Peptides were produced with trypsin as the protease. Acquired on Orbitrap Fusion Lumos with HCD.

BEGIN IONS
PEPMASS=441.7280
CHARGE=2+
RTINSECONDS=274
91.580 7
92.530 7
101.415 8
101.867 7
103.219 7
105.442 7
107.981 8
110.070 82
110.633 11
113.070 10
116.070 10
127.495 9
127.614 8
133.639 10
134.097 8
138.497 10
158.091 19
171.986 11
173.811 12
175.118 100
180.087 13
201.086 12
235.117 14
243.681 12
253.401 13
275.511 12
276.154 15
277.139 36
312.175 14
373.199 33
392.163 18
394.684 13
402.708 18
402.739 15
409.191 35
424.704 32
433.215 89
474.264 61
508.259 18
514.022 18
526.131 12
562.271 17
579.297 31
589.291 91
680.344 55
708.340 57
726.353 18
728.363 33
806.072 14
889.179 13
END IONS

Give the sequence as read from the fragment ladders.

A precursor at m/z 441.7280 with charge 2+ means a neutral mass of 881.441 Da.

From a start of water plus a proton (19.018), the y ions read from the C-terminal end:
y1 175.118: +156.100 = R
y? 474.264: +299.146 = a gap consistent with L/I + W
y? 589.291: +115.027 = D
Gap from the last y ion to MH+: 293.16 = a gap consistent with H + R

b ions in order from the N-terminus, measured from a proton (1.007):
b? 409.191: +408.184 = an unread stretch
b? 508.259: +99.068 = V
b? 579.297: +71.038 = A
b? 708.340: +129.043 = E
Between the last b ion and the whole peptide (MH+ - H2O): 156.10 = R

Reading, N- to C-terminus: [293.16 Da]DVAER (unresolved stretches are given as masses).

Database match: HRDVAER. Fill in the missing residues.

293.16 Da is HR, whose residues add up to 293.160.
Its calculated mass is 881.447 Da, and the precursor gives 881.441.

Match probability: 98%
Assignments: H immonium 110.070 | y1-NH3 158.091 | y1 175.118 | int(AE) 201.086 | b2-H2O 276.154 | b2-NH3 277.139 | y6++ 373.199 | b3-NH3 392.163 | b3 409.191 | p-NH3++ 433.215 | y4 474.264 | b4 508.259 | b5-NH3 562.271 | b5 579.297 | y5 589.291 | a6 680.344 | b6 708.340 | y6-NH3 728.363